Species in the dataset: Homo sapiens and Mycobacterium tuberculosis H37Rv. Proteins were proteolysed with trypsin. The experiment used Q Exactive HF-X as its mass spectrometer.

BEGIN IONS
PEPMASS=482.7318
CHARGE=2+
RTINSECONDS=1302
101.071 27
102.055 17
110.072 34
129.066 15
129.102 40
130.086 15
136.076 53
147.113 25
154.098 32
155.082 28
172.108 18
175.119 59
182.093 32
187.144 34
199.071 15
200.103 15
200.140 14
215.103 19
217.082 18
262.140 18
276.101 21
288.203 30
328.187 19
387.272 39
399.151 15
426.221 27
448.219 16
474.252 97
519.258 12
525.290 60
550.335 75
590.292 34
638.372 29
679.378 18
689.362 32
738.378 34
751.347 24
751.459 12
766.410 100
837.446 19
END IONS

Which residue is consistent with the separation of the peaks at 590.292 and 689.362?
The observed gap, 99.070, agrees with the residue mass of valine (V), 99.068.

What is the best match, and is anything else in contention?
GAM(ox)VAAWDK 99%

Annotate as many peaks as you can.
a(2): 101.07
b(2): 129.07
y(1)-H2O: 129.10
y(1)-NH3: 130.09
y(1): 147.11
y(2): 262.14
b(3): 276.10
y(3): 448.22
y(4): 519.26
y(5): 590.29
y(6): 689.36
Further peaks fit a co-eluting peptide: QASEYVIR (2+), giving y(1) 175.12, b(2) 200.10, y(2) 288.20, y(3) 387.27, y(4) 550.34, y(5) 679.38, y(6) 766.41, y(7) 837.45